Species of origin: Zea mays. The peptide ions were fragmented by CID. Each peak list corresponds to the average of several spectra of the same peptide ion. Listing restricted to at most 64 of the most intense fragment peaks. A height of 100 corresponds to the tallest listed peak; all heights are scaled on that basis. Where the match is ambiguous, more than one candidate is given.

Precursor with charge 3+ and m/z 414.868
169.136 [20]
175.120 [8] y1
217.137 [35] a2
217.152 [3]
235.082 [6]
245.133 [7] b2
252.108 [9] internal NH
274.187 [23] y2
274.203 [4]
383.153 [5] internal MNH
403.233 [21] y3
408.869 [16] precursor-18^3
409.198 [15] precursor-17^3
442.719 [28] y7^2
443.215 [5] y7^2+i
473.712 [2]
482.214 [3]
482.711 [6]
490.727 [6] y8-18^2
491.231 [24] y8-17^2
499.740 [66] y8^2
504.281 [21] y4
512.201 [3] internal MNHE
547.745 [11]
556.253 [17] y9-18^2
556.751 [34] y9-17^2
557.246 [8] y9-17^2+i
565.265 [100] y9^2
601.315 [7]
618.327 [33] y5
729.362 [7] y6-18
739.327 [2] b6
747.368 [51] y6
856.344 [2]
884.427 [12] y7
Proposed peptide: LMNHENTEVR
Confidence: 0.99
Formula: C50H83N17O18S
Calculated monoisotopic mass: 1241.5823 Da
Order not fixed by the main ion series: none